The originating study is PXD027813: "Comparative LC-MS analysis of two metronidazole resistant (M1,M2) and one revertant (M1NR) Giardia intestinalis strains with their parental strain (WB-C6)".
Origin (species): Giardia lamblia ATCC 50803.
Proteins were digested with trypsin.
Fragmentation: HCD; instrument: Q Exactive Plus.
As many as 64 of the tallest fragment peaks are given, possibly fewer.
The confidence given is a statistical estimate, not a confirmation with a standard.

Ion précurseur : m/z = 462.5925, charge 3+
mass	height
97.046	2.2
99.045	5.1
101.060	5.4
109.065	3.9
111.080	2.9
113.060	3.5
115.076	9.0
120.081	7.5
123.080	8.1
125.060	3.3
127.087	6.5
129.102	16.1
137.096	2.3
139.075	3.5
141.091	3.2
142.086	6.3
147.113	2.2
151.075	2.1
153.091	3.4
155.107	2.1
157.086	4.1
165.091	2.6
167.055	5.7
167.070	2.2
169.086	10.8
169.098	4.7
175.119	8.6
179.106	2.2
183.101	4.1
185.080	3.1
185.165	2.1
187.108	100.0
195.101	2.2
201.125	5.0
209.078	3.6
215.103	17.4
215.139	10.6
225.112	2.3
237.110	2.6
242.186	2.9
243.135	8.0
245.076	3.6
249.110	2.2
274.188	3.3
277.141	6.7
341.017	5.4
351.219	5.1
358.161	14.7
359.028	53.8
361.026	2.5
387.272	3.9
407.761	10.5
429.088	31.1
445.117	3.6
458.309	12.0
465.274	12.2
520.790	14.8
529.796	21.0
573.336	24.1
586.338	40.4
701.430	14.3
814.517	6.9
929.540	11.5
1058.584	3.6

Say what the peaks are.
y1	175.119
a2	187.108
b2	215.103
int. IE-CO	215.139
int. LK	242.186
int. IE	243.135
int. ED	245.076
y2	274.188
y6++	351.219
int. IED	358.161
y3	387.272
y7++	407.761
y4	458.309
y8++	465.274
y9-H2O++	520.790
y9++	529.796
y5	573.336
y10++	586.338
y6	701.430
y7	814.517
y8	929.540
y9	1058.584

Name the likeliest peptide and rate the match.
DVIEDLKDALVR - confident

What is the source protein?
Coiled-coil protein (GL50803_00113677, A0A644F1V6, Giardia intestinalis), residues 1417 to 1428.

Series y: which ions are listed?
y1, y2, y3, y4, y5, y6, y7, y8, y9 and y10.

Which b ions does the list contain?
b2.